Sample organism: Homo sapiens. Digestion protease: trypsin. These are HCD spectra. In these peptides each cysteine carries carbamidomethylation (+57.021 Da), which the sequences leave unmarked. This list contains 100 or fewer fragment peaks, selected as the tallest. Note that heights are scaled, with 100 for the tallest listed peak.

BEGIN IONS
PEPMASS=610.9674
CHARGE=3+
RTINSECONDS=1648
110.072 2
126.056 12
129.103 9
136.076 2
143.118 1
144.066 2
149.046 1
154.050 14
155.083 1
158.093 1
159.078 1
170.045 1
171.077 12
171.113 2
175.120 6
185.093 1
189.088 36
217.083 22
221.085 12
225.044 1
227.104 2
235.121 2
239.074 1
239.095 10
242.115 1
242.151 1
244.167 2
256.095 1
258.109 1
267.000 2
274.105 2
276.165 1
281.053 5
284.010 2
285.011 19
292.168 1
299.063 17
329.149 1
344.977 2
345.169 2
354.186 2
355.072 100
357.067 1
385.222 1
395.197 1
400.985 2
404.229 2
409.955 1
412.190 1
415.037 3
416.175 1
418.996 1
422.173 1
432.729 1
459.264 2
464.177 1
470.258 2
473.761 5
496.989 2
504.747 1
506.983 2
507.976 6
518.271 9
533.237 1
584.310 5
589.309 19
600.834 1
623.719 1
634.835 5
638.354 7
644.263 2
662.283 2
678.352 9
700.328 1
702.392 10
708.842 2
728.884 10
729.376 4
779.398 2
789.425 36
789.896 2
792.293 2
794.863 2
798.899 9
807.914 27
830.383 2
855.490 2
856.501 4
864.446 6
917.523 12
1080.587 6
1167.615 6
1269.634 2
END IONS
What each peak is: 175.120 = y(1), 276.165 = y(2), 404.229 = y(3), 518.271 = y(4), 589.309 = y(5), 702.392 = y(6), 789.425 = y(7), 917.523 = y(8), 459.264 = y(8)(2+), 1080.587 = y(9), 1167.615 = y(10), 584.310 = y(10)(2+), 634.835 = y(11)(2+), 678.352 = y(12)(2+), 728.884 = y(13)(2+), 779.398 = y(14)(2+), 807.914 = y(15)(2+), 217.083 = b(2), 274.105 = b(3), 158.093 = y(1)-NH3, 798.899 = y(15)-H2O(2+), 256.095 = b(3)-H2O, 189.088 = a(2), 159.078 = internal-GT, 292.168 = internal-YK, 136.076 = imm. Y
Assignment: SEGTTSTSYKSLANQTR 99%
PTMs: none
Calculated mass: 1829.8755 Da
Share of listed intensity explained: 43%
Bonds covered: 15 of 16
Protein match: Palmitoyltransferase ZDHHC5 (ZDHHC5, Q9C0B5)
Measured neutral mass: 1829.880 Da
Residues whose order the peaks leave open: S1-E2